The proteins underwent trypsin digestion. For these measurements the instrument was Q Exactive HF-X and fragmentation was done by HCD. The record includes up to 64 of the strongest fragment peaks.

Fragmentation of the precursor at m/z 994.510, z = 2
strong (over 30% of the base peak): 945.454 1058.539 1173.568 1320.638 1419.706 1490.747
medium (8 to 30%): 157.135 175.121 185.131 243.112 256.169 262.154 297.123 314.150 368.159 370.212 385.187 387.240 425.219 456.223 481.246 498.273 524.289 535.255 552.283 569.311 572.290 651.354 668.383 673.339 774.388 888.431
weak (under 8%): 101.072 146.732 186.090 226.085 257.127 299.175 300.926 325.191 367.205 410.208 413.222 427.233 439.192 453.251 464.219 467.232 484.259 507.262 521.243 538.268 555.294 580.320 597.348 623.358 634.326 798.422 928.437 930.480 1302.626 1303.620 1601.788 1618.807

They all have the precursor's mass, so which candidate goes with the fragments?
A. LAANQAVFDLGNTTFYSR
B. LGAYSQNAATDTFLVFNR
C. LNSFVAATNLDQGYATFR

Option A. Match counts for b and y ions: 21 for A, 1 for B and 1 for C.

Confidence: 0.99
Matched peaks: 175.12: y1+ +R, 262.15: y2+ +S, 425.22: y3+ +Y, 572.29: y4+ +F, 673.34: y5+ +T, 774.39: y6+ +T, 888.43: y7+ +N, 945.45: y8+ +G, 1058.54: y9+ +L, 1173.57: y10+ +D, 1320.64: y11+ +F, 1419.71: y12+ +V, 1490.75: y13+ +A, 1618.81: y14+ +Q, 185.13: b2+ +LA, 256.17: b3+ +A, 370.21: b4+ +N, 498.27: b5+ +Q, 569.31: b6+ +A, 668.38: b7+ +V, 930.48: b9+ +FD, 1302.63: y11-H2O+, 1303.62: y11-NH3+, 1601.79: y14-NH3+, 481.25: b5-NH3+, 552.28: b6-NH3+, 651.35: b7-NH3+, 798.42: b8-NH3+, 157.14: a2+, 186.09: int AN, 243.11: int NQ, 257.13: int AAN, 299.18: int QAV, 314.15: int ANQ, 385.19: int AANQ, 413.22: int NQAV, 464.22: int NTTF, 101.07: immonium Q